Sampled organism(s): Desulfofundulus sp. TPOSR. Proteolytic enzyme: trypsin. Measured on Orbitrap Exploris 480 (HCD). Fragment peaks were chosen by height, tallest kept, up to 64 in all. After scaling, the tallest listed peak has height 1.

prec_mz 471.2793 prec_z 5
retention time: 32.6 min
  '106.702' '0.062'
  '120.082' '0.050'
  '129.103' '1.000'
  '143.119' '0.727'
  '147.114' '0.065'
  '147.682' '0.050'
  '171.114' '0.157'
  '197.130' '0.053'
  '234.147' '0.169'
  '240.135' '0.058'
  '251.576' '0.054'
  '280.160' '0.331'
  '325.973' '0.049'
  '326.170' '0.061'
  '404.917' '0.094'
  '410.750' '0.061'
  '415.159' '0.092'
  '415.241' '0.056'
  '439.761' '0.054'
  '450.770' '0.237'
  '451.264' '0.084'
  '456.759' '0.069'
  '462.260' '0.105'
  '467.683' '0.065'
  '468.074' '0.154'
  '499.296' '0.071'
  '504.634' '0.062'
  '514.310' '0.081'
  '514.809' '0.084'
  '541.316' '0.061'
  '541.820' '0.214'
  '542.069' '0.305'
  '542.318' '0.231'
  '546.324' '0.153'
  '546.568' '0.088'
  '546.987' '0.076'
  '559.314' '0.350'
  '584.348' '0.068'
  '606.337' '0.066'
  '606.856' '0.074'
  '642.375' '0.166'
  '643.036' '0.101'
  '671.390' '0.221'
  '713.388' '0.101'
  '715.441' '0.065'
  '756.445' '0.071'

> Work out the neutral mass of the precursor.
Evaluating 5 × (m/z − 1.00728) gives 2351.360 Da.

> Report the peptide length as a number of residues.
Peptide length = 23 residues.

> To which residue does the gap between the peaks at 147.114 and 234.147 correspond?
Difference 87.033, in line with serine (S) (residue mass 87.032).

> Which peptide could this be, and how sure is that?
GIEKAVDKAVEAIKAAAKPVESK 0.99

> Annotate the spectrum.
129.10 [y1-H2O], 143.12 [a2], 147.11 [y1], 171.11 [b2], 197.13 [internal PV], 234.15 [y2], 280.16 [y5(2+)], 404.92 [y12(3+)], 415.24 [y8(2+)], 450.77 [y9(2+)], 456.76 [b9(2+)], 462.26 [y4], 467.68 [p-H2O(5+)], 499.30 [b5], 504.63 [y15(3+)], 514.81 [y10(2+)], 559.31 [y5], 606.34 [b12(2+)], 642.38 [y19(3+)], 671.39 [y13(2+)], 713.39 [b7], 756.45 [y15(2+)]

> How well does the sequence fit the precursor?
Since the calculated m/z is 471.2758, the error works out to +7.5 ppm.

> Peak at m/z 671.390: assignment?
The m/z 671.390 peak is y13(2+), meaning the last 13 residues (EAIKAAAKPVESK), charge 2+.

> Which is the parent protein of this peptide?
Chaperonin GroEL (groEL, A0A1M6E6S5, Desulfofundulus thermosubterraneus), residues 119 to 141.

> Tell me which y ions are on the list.
y1, y2, y4, y5, y8, y9, y10, y12, y13, y15 and y19.